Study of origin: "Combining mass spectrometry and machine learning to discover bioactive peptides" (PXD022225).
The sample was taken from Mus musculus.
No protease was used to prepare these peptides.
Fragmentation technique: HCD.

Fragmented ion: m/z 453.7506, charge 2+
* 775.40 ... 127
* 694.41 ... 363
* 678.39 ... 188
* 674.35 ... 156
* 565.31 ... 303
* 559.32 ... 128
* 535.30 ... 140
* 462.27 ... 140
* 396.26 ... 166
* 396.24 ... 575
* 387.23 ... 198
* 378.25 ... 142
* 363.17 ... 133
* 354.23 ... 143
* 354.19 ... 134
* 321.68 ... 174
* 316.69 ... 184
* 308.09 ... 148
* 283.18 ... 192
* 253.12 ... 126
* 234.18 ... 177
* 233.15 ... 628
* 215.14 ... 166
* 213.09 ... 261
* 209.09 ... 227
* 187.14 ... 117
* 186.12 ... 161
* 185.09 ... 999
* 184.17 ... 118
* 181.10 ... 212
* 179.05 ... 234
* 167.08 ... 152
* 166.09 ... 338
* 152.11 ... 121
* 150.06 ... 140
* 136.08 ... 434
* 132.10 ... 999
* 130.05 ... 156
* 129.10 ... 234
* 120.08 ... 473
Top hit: DPGKLYTL
Certainty: 98%
Other possibilities: none
PTMs: none
Chemical formula: C42H67N9O13
Monoisotopic mass: 905.4858 Da
Precursor mass error: +0.9 ppm
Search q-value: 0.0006
Order not shown by the fragments: G3-Y6
Peaks accounted for: 132.10 (y1) | 136.08 (imm. Y) | 185.09 (a2) | 186.12 (int GK) | 213.09 (b2) | 215.14 (y2-H2O) | 233.15 (y2) | 283.18 (int PGK) | 387.23 (y7-H2O²⁺) | 396.24 (y7²⁺) | 396.26 (int PGKL) | 462.27 (int GKLY) | 559.32 (int PGKLY) | 674.35 (b6) | 694.41 (y6) | 775.40 (b7)